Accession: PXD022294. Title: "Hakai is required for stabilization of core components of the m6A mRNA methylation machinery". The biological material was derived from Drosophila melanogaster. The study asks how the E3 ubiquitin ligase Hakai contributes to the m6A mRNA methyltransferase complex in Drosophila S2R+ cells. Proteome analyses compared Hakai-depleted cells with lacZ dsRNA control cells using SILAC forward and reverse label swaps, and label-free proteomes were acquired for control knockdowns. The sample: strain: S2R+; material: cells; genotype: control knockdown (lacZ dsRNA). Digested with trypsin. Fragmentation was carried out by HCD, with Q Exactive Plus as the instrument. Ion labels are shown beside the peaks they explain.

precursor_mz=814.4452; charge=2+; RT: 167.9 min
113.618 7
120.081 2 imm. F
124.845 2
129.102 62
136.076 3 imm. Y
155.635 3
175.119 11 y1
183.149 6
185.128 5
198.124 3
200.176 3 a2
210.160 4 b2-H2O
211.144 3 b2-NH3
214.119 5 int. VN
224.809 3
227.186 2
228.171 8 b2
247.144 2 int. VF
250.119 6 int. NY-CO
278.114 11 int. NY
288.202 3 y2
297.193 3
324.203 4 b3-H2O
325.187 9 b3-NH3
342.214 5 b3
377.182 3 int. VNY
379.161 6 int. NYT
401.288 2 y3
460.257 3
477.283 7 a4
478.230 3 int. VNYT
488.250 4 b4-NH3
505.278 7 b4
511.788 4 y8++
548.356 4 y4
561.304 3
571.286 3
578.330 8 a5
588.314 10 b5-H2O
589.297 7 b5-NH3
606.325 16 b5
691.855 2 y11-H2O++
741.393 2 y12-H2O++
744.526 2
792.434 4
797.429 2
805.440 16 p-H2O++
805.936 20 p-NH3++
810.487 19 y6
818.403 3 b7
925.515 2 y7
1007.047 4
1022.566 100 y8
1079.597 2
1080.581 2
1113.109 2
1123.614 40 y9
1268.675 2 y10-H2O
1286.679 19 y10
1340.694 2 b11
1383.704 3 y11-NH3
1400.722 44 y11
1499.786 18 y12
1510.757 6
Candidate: KVNYTPDYVFLLR
Probability: 0.99
Mods: none
Calculated mass: 1626.8770 Da
Matched intensity: 78%
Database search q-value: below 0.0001
Organism: Drosophila melanogaster
Neutral mass: 1626.876 Da
Order taken from the database: Y8-V9